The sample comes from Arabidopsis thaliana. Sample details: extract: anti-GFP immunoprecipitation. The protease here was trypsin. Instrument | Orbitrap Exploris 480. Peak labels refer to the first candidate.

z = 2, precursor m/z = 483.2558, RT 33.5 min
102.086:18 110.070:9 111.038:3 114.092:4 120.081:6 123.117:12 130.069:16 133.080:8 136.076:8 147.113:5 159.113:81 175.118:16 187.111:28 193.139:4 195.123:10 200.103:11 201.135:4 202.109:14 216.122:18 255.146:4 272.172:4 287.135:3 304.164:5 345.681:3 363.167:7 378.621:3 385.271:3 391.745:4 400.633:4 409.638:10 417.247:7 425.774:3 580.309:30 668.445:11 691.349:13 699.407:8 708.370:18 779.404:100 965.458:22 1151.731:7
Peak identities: 175.118 = y1 +R; 304.164 = y2 +E; 417.247 = y3 +L; 580.309 = y4 +Y; 708.370 = y5 +Q; 779.404 = y6 +A; 187.111 = b2 +SV; 287.135 = y2-17; 691.349 = y5-17; 345.681 = y5-18(2+); 159.113 = a2; 200.103 = internal AQ; 363.167 = internal AQY; 136.076 = immonium Y
Peptide candidates:
  SVAQYLER	99%
Modified residues: none
Formula: C42H68N12O14
Intensity explained: 61%
Bond coverage: 6 of 7